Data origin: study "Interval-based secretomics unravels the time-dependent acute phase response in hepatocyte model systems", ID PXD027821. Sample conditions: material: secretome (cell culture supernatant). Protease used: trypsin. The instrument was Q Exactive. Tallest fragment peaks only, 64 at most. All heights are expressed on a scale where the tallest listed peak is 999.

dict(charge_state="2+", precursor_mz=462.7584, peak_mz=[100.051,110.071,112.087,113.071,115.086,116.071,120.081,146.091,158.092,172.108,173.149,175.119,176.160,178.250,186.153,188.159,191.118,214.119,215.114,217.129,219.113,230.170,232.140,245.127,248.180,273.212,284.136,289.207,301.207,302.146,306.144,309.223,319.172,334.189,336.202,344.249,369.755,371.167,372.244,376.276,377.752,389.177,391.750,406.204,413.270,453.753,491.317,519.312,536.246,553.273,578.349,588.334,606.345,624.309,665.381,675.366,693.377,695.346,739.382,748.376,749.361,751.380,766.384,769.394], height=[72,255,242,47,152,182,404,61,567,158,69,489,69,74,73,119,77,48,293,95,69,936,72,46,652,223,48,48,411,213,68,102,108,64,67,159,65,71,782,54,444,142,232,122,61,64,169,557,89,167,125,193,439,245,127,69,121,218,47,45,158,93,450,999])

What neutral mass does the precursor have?
The m/z less the proton mass (1.00728), all multiplied by 2, is 923.502 Da.

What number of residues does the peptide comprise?
7 residues long.

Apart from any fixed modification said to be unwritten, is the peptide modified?
Reportable modification: yes; a TMT 6/10/11-plex tag on the N-terminus.

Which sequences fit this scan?
[TMT6plex]-AAFSSGR
Confidence in the match: 0.99
Alternatives: -

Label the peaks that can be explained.
175.12 (y1); 232.14 (y2); 319.17 (y3); 406.20 (y4); 553.27 (y5); 624.31 (y6); 301.21 (b1); 372.24 (b2); 519.31 (b3); 606.35 (b4); 693.38 (b5); 158.09 (y1-NH3); 215.11 (y2-NH3); 302.15 (y3-NH3); 389.18 (y4-NH3); 536.25 (y5-NH3); 588.33 (b4-H2O); 675.37 (b5-H2O); 273.21 (a1); 344.25 (a2); 491.32 (a3); 578.35 (a4); 665.38 (a5); 453.75 (p-H2O 2+); 191.12 (internal AF-CO); 219.11 (internal AF); 306.14 (internal AFS); 112.09 (immonium R-NH3); 120.08 (immonium F); 230.17 (whole tag)

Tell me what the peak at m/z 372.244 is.
Ion: b2. m/z: 372.244. Corresponds to the first 2 residues (AA), charge 1+.

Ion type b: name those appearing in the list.
b1, b2, b3, b4 and b5.

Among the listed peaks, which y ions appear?
y1, y2, y3, y4, y5 and y6.

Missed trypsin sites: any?
No site was missed.